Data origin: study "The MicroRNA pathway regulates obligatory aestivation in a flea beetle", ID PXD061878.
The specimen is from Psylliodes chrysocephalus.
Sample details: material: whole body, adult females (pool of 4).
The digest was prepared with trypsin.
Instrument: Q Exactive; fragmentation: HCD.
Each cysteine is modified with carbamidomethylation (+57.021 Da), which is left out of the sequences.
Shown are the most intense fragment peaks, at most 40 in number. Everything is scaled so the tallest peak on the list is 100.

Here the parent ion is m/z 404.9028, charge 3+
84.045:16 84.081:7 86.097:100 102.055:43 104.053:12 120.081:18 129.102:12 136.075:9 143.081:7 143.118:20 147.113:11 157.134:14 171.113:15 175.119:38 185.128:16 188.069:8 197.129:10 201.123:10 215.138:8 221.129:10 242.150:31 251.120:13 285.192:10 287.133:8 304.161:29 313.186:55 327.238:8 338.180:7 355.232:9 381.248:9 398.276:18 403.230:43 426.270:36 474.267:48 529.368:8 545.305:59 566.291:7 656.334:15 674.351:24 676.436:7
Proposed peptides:
- LGAIAIEAAVER (confidence 99%)
Chemical formula: C53H93N15O17
Theoretical neutral mass: 1211.6874 Da
Precursor error: -0.7 ppm
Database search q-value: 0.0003
Taxon: Psylliodes chrysocephalus
Assignments:
m/z 84.045: immonium E-H2O
m/z 86.097: immonium L/I
m/z 102.055: immonium E
m/z 143.081: internal AA
m/z 143.118: a2+
m/z 157.134: internal AI-CO
m/z 171.113: b2+
m/z 175.119: y1+
m/z 185.128: internal AI
m/z 242.150: b3+
m/z 287.133: y2-NH3+
m/z 304.161: y2+
m/z 313.186: internal GAIA
m/z 327.238: a4+
m/z 355.232: b4+
m/z 398.276: a5+
m/z 403.230: y3+
m/z 426.270: b5+
m/z 474.267: y4+
m/z 545.305: y5+
m/z 656.334: y6-H2O+
m/z 674.351: y6+